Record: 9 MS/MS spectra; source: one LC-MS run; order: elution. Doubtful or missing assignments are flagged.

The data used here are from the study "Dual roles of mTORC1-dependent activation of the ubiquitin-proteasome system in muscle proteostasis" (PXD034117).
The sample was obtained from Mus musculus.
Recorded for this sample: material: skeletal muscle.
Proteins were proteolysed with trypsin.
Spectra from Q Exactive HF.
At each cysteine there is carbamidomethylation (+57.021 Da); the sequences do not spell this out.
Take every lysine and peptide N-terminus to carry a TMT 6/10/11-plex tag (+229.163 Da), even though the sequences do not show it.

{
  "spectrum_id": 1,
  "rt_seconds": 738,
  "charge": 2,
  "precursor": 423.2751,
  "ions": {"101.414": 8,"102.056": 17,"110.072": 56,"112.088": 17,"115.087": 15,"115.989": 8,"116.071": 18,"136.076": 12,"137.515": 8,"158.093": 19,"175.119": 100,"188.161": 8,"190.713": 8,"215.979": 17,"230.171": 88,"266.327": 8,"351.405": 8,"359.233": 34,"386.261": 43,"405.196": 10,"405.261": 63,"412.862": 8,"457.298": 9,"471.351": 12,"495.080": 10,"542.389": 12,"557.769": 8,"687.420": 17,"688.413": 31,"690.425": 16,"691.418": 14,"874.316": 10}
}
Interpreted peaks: none made
Peptide matches: none found

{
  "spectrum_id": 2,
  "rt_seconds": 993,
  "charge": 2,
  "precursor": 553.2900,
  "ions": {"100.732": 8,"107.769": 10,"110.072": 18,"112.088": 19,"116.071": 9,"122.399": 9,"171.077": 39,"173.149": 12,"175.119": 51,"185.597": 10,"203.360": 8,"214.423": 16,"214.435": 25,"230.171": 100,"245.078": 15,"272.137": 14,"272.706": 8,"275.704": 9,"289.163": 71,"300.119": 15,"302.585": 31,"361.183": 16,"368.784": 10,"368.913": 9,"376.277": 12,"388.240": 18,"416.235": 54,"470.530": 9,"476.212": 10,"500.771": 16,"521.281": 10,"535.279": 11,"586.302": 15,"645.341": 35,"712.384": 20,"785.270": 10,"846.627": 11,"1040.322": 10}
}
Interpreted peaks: none made
Peptide matches: no confident match

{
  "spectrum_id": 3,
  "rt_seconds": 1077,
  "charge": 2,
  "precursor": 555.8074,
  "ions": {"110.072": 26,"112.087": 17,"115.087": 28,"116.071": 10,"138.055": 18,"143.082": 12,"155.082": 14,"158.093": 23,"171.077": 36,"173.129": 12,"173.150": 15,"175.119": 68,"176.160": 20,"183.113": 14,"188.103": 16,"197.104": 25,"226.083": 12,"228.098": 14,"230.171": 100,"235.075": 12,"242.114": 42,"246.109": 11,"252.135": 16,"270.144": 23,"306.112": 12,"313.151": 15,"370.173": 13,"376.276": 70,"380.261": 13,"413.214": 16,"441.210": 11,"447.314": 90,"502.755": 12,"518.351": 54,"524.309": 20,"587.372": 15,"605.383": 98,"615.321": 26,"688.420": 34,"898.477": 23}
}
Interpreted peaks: none made
Peptide matches: no peptide assigned

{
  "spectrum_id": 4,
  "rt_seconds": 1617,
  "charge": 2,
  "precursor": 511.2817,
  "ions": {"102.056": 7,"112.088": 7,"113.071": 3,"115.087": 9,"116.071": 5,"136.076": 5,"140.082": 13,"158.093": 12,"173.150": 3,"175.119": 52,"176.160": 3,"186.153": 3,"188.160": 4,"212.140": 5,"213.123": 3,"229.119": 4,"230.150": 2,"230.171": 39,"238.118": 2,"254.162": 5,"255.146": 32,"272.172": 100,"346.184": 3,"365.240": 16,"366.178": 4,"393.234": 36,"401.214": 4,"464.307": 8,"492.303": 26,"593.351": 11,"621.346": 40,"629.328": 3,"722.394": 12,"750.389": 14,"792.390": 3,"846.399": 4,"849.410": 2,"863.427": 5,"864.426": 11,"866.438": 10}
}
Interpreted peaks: none made
Peptide matches: no confident match

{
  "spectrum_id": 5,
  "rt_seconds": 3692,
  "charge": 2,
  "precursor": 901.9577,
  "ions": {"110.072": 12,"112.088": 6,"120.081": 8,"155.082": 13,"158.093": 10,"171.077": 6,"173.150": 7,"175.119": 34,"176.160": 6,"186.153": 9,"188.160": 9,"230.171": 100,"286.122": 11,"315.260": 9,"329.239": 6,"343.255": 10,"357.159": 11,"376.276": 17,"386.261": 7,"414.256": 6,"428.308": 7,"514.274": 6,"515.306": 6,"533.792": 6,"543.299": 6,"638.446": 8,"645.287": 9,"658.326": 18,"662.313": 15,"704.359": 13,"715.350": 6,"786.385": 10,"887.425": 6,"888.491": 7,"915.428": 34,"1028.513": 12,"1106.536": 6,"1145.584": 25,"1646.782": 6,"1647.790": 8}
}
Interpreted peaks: none made
Peptide matches: no peptide assigned

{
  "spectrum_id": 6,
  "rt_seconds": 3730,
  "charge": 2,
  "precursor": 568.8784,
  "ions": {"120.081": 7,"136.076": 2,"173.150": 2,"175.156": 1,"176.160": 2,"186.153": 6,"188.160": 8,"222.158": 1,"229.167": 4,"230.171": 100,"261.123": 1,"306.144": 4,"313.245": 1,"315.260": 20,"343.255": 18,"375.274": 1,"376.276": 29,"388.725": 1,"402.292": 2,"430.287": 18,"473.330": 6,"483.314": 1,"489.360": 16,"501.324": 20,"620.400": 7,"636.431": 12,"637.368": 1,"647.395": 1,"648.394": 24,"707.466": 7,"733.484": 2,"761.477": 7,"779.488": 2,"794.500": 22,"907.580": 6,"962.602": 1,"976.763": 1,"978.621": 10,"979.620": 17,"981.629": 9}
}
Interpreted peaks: none made
Peptide matches: no confident match

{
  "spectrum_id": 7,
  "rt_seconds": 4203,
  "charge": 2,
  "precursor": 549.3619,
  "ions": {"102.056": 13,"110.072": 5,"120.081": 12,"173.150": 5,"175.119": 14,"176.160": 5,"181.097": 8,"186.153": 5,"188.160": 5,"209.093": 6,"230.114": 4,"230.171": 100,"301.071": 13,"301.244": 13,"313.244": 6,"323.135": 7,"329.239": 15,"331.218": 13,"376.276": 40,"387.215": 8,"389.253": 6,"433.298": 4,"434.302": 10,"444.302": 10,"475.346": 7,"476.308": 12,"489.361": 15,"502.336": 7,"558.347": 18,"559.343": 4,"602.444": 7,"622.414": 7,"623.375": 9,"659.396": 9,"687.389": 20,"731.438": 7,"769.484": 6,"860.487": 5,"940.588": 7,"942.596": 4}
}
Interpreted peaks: none made
Peptide matches: unassigned
Some peaks fit a peptide that may have been co-isolated: TINEVETQILTR (3+), giving y1 = 175.119, y3 = 389.253, b2 = 444.302, y4 = 502.336, b3 = 558.347, b4 = 687.389, y6 = 731.438, y7 = 860.487

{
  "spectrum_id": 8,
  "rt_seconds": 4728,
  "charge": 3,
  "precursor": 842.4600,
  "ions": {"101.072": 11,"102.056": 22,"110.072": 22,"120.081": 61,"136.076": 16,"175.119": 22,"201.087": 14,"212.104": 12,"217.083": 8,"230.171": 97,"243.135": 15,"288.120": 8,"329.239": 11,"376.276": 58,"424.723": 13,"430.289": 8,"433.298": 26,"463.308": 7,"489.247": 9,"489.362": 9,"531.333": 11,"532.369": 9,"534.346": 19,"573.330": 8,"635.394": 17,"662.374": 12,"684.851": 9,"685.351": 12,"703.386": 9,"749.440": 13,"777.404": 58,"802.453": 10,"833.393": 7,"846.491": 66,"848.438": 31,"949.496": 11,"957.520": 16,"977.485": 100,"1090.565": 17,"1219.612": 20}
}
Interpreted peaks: none made
Peptide matches: no confident match

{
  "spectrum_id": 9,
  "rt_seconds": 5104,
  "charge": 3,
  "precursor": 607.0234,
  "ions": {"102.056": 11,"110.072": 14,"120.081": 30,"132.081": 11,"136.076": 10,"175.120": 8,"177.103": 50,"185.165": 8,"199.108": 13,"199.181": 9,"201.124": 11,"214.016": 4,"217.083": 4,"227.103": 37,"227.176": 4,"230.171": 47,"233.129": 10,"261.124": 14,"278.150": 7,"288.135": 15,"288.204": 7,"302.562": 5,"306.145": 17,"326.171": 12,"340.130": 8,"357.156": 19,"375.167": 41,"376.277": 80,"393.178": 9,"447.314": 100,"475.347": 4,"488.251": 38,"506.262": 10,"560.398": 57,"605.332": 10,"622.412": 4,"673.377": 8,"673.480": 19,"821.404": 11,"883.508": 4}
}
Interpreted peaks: none made
Peptide matches: unknown